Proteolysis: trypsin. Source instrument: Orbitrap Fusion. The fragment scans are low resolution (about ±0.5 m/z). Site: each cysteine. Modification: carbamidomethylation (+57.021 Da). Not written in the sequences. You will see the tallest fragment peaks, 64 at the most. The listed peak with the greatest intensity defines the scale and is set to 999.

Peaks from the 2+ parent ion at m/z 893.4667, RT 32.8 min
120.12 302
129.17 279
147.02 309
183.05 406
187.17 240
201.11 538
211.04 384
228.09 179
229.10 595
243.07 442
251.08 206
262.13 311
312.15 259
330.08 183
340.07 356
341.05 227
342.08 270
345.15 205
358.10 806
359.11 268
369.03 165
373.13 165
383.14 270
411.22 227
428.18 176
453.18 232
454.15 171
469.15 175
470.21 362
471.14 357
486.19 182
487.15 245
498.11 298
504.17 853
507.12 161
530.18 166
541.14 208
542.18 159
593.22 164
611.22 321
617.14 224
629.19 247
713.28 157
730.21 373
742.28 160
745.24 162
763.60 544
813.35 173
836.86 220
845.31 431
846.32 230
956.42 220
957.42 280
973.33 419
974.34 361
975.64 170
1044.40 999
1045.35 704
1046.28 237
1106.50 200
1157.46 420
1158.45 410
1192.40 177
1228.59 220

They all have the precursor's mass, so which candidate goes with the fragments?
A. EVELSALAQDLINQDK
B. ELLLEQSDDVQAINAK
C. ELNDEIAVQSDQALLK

Candidate A.

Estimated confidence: near certain
Fragment ions: 147.02 [y1], 262.13 [y2], 504.17 [y4], 617.14 [y5], 730.21 [y6], 845.31 [y7], 973.33 [y8], 1044.40 [y9], 1157.46 [y10], 1228.59 [y11], 229.10 [b2], 358.10 [b3], 629.19 [b6], 742.28 [b7], 813.35 [b8], 373.13 [y3-NH3], 486.19 [y4-H2O], 713.28 [y6-NH3], 211.04 [b2-H2O], 340.07 [b3-H2O], 453.18 [b4-H2O], 611.22 [b6-H2O], 201.11 [a2], 330.08 [a3], 530.18 [a5], 487.15 [y4-NH3 or y8++], 359.11 [b3 13C], 846.32 [y7 13C], 1045.35 [y9 13C]